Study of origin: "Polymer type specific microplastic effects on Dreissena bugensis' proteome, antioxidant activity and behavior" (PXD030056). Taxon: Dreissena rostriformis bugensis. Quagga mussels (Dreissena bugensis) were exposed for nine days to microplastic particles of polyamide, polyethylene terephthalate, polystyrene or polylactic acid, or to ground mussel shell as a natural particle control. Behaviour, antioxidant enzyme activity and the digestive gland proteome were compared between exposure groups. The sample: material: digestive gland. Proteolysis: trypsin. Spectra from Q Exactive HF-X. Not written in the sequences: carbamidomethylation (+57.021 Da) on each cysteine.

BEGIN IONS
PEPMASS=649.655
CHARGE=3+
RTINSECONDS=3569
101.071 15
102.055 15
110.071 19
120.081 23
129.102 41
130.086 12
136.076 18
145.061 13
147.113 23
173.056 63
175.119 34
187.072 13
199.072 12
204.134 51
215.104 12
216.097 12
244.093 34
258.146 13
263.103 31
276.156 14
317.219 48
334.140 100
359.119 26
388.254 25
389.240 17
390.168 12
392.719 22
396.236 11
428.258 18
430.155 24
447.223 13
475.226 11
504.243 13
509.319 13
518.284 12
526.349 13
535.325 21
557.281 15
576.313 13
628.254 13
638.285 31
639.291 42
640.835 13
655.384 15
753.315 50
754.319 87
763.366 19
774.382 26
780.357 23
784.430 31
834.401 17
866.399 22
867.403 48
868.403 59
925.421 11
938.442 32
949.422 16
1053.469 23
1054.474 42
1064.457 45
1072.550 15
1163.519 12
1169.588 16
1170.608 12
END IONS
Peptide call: RKLQEEVDDANMELEK [99%]
Modified residues: none
Monoisotopic mass: 1945.9415 Da
Matched intensity: 24%
Cleavages seen: 11 of 15
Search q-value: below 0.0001
Protein match: Myosin motor domain-containing protein (DPMN_026642, A0A9D4RDQ0)
Protein positions: 1316-1331
Neutral mass: 1945.943 Da
Order not fixed by the main ion series: R1-Q4, N11-M12
Fragment annotation: 101.071 [imm Q], 102.055 [imm E], 129.102 [y1-H2O], 130.086 [y1-NH3], 147.113 [y1], 258.146 [y2-H2O], 276.156 [y2], 389.240 [y3], 392.719 [b6^2+], 475.226 [y8^2+], 509.319 [b4-NH3], 518.284 [y4], 526.349 [b4], 557.281 [b9^2+], 655.384 [b5], 763.366 [y6], 784.430 [b6], 834.401 [y7], 949.422 [y8], 1064.457 [y9], 1163.519 [y10]